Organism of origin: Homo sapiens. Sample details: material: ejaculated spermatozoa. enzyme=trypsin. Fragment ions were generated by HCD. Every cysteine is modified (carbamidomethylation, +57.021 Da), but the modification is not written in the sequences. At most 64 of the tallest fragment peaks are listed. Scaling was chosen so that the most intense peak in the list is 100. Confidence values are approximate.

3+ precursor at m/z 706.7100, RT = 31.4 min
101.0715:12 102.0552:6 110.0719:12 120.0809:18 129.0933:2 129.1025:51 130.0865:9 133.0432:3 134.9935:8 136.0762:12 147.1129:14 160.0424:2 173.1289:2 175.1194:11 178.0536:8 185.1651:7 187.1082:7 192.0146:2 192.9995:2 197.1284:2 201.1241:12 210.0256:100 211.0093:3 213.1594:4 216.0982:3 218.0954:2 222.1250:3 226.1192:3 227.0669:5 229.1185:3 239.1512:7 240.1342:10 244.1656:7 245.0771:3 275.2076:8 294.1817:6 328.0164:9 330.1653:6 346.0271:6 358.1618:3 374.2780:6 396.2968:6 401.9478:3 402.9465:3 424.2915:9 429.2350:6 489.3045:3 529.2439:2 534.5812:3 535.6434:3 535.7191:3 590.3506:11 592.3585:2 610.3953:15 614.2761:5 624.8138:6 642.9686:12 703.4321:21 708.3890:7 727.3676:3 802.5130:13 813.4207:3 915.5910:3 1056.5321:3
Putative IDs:
- QKASTDLSQDELVLTDVKK: 90%
Calculated mass: 2117.1216 Da
Backbone bonds with an ion: 8 of 18
Neutral mass: 2117.108 Da
Residues whose order the peaks leave open: Q1-E11
Fragment annotation:
y1-H2O 129.1025
y6 703.4321
b2-H2O++ 120.0809
y1 147.1129
y7 802.5130
a1 101.0715
y5 590.3506
b2-NH3 240.1342
y1-NH3 130.0865
y2 275.2076
b2-H2O 239.1512
E immonium 102.0552
internal VLTD 429.2350
y3 374.2780
internal TDL 330.1653
b6-NH3 614.2761
y8 915.5910
b7-NH3 727.3676
b8-H2O 813.4207
y4 489.3045
internal DEL 358.1618
b10-NH3++ 529.2439